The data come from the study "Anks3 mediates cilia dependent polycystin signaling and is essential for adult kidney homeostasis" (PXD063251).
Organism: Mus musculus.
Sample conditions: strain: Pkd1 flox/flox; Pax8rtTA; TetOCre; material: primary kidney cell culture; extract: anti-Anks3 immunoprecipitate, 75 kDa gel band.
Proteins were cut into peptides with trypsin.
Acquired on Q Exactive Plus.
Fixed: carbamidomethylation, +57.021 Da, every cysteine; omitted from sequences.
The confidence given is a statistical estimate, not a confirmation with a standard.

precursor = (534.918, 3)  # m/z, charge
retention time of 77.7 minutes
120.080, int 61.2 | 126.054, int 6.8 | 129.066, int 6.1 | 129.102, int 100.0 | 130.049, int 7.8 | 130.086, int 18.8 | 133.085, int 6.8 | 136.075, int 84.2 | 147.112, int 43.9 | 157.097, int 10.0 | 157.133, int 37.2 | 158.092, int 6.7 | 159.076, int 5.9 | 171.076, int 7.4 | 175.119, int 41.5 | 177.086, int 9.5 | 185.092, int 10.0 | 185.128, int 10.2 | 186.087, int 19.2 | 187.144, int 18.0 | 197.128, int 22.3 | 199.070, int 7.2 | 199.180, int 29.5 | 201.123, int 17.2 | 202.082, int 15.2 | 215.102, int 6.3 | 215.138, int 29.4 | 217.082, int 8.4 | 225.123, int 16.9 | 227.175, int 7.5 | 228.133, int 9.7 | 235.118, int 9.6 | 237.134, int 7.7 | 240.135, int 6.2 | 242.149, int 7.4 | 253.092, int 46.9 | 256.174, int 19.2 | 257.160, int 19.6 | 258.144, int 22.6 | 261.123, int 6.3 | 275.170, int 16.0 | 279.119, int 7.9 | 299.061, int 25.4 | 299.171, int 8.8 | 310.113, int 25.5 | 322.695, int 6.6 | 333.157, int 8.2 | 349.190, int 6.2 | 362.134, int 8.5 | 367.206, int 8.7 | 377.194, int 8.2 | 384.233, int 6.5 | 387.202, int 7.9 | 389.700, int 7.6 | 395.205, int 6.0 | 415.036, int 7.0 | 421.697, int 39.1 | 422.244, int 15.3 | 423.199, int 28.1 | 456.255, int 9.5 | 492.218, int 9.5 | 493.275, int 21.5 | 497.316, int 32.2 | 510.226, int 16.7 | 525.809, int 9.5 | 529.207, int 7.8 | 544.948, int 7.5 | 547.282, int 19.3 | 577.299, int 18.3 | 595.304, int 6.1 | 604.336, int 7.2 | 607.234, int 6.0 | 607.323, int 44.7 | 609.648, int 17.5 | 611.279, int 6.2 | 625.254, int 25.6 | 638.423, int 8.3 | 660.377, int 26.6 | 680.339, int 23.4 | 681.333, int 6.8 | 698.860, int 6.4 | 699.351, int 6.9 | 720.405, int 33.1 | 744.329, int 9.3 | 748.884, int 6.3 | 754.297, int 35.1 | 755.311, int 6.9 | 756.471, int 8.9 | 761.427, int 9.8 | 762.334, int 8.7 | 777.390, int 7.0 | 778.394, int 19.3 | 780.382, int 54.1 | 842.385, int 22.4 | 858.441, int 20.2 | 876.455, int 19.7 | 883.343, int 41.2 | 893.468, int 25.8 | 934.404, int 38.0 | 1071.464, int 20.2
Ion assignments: 147.112 y1 | 275.170 y2 | 422.244 y3 | 493.275 y4 | 607.323 y5 | 720.405 y6 | 253.092 b2 | 310.113 b3 | 423.199 b4 | 510.226 b5 | 625.254 b6 | 754.297 b7 | 883.343 b8 | 129.102 y1-H2O | 130.086 y1-NH3 | 257.160 y2-H2O | 258.144 y2-NH3 | 492.218 b5-H2O | 395.205 a4 | 299.171 int. LNA | 333.157 int. NAF | 120.080 immonium F
Plausible peptides:
1. DHGLSDEELNAFQK (very high)
Modifications: none
Molecular formula: C68H103N19O26
Calculated monoisotopic mass: 1601.7322 Da
Intensity explained: 36%
Measured neutral mass: 1601.732 Da